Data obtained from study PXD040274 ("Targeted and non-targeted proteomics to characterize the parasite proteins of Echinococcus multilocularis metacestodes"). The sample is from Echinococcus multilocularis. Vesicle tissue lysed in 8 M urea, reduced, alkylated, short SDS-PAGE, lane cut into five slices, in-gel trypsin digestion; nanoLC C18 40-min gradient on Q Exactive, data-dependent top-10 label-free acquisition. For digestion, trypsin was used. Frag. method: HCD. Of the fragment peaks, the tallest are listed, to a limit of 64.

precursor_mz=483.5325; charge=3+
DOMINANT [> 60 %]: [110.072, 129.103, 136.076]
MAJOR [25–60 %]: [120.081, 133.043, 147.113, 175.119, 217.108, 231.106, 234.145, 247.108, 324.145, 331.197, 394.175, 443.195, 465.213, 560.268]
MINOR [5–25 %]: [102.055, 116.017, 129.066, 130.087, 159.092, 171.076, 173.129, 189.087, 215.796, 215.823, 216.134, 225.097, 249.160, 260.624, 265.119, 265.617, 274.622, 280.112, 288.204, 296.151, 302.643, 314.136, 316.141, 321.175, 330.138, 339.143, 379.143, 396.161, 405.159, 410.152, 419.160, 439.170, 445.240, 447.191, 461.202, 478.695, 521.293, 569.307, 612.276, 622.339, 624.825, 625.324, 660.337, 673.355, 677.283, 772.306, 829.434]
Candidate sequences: {"HWHSEC(+57.02)FAC(+57.02)SK": "99%"}
Mods: carbamidomethylation on C6 and carbamidomethylation on C9
Chemical formula: C62H85N19O18S2
Theoretical neutral mass: 1447.5761 Da
Precursor mass error: -0.3 ppm
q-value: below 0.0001
From protein: Four and A half lim domains (A0A068Y1Z9)
Species: Echinococcus multilocularis
Residues whose order the peaks leave open: H1-W2
Assignments: 102.055 [E immonium], 110.072 [H immonium], 120.081 [F immonium], 129.103 [y1-H2O], 130.087 [y1-NH3], 133.043 [C(cam) immonium], 147.113 [y1], 159.092 [W immonium], 216.134 [y2-H2O], 225.097 [HS internal], 231.106 [b3 2+], 234.145 [y2], 265.617 [b4-H2O 2+], 274.622 [b4 2+], 296.151 [a2], 324.145 [b2], 330.138 [b5-H2O 2+], 339.143 [b5 2+], 379.143 [C(+57.02)FA internal], 394.175 [y3], 410.152 [b6-H2O 2+], 419.160 [b6 2+], 443.195 [b3-H2O], 461.202 [b3], 465.213 [y4], 612.276 [y5], 677.283 [b5], 772.306 [y6]
Apparently also in the isolation window: EYLDNPSK/2 at m/z 483.23, with 331.197 [y3], 445.240 [y4], 560.268 [y5], 673.355 [y6]